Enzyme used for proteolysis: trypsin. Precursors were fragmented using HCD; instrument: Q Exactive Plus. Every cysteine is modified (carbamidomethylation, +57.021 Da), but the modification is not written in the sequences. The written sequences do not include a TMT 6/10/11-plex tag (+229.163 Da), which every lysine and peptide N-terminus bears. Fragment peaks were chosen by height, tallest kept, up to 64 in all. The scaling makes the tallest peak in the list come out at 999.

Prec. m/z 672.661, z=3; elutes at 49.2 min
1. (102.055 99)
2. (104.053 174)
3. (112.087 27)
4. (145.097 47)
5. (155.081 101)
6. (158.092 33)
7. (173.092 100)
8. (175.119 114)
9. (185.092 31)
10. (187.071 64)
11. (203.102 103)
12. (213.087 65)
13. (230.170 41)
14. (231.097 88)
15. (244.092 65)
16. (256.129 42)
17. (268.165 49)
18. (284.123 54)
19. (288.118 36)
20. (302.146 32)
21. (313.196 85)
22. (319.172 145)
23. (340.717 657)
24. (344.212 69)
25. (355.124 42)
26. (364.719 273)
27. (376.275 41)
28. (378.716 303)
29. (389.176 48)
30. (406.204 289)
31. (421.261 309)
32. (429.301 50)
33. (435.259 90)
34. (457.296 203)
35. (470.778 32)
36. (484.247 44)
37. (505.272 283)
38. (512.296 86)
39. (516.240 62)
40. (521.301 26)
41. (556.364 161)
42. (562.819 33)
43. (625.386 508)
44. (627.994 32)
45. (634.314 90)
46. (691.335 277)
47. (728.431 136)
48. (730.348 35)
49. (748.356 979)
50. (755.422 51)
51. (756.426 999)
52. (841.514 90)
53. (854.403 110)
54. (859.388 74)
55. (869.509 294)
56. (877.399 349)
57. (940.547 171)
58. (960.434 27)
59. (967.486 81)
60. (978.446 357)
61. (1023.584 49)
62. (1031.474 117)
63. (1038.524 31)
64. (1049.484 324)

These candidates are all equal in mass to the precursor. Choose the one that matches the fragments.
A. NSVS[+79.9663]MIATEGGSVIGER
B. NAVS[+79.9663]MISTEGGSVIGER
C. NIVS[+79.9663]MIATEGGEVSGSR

Candidate C. How many b and y ions match? 2 for A, 2 for B and 16 for C.

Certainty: secure, 99%
Assignments:
imm(E)	102.055
imm(M)	104.053
imm(R-NH3)	112.087
int AT-CO	145.097
int AT-H2O	155.081
y1-NH3+	158.092
int AT	173.092
y1+	175.119
int EG	187.071
int TE-CO	203.102
int TE-H2O	213.087
cleaved tag	230.170
int TE	231.097
int EGG	244.092
int TEG	288.118
y3-NH3+	302.146
y3+	319.172
b1+	344.212
y4-NH3+	389.176
y4+	406.204
a2+	429.301
b2+	457.296
y5+	505.272
y11-H2O++	516.240
b3+	556.364
b4-H3PO4+	625.386
y6+	634.314
y7+	691.335
y8-H2O+	730.348
y8+	748.356
b5-H3PO4+	756.426
b5+	854.403
y9-H2O+	859.388
b6-H3PO4+	869.509
y9+	877.399
b7-H3PO4+	940.547
y10-H2O+	960.434
b6+	967.486
y10+	978.446
y11-H2O+	1031.474
b7+	1038.524
y11+	1049.484